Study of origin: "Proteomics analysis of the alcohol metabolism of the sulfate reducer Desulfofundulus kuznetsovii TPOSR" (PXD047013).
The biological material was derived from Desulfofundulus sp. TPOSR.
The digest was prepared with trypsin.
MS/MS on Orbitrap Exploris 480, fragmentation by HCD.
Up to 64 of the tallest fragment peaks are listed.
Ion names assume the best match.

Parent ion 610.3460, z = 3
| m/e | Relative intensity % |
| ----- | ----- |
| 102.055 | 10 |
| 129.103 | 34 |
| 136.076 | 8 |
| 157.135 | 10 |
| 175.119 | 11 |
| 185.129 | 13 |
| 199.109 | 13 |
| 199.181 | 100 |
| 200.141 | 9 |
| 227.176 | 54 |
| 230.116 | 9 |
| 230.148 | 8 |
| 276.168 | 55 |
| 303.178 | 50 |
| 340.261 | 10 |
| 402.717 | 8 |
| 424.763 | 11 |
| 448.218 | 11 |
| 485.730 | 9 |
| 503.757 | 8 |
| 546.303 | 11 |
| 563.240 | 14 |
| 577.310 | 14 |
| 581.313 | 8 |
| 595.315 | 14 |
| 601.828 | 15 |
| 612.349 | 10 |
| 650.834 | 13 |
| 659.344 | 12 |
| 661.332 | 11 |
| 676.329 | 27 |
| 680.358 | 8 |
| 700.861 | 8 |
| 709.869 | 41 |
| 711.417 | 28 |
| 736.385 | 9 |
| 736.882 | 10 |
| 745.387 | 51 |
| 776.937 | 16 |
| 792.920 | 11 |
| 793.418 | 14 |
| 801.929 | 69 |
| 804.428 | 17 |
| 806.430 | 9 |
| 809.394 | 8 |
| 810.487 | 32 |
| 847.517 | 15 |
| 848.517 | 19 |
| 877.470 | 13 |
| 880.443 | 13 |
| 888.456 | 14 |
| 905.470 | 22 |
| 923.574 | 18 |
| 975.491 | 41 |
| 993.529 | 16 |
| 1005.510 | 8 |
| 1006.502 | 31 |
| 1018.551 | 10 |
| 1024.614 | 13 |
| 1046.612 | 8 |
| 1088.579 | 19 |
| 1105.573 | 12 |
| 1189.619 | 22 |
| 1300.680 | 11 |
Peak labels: y1 175.119, y2 303.178, y4 546.303, y5 661.332, y7 888.456, y8 975.491, y9 1088.579, y10 1189.619, y10++ 595.315, y11++ 659.344, y12++ 709.869, y13++ 745.387, y14++ 801.929, b2 227.176, b3 340.261, y11-NH3++ 650.834, y12-H2O++ 700.861, y13-H2O++ 736.385, y14-H2O++ 792.920, y14-NH3++ 793.418, a2 199.181, int(LA-CO) 157.135, int(LA) 185.129, int(TQ) 230.116, y13-H2O++ isotope 736.882
Putative peptide: LILATQTLSNLDKDQR, 0.99
Modifications: none | Precursor mass error: +5.9 ppm | Share of listed intensity explained: 51% | Termini: one end was not made by the enzyme | Order taken from the database: N10-L11, K13-D14